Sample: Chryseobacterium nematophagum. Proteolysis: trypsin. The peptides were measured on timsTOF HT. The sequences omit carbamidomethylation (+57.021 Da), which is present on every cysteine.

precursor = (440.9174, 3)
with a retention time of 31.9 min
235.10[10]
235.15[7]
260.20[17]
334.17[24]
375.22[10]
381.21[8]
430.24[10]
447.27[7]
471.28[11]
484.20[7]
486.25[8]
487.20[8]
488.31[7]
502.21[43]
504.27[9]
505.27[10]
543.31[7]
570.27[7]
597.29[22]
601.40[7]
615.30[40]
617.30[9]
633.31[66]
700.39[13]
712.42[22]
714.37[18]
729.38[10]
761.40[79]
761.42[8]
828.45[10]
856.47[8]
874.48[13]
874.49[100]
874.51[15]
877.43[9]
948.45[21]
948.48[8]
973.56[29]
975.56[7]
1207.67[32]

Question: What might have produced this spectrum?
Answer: IAYVLKEEDLK
Probability correct: 99%

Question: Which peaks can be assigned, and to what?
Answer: 260.20 [y2]; 375.22 [y3]; 504.27 [y4]; 633.31 [y5]; 761.40 [y6]; 381.21 [y6++]; 874.49 [y7]; 973.56 [y8]; 1207.67 [y10]; 447.27 [b4]; 486.25 [y4-H2O]; 615.30 [y5-H2O]; 856.47 [y7-H2O]; 487.20 [int EEDL]; 502.21 [int KEED]

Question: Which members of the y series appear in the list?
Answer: y2, y3, y4, y5, y6, y7, y8 and y10.

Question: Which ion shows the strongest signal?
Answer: The ion observed at m/z 874.49 is y7. It represents the last 7 residues (LKEEDLK), charge 1+.

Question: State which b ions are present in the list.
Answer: b4.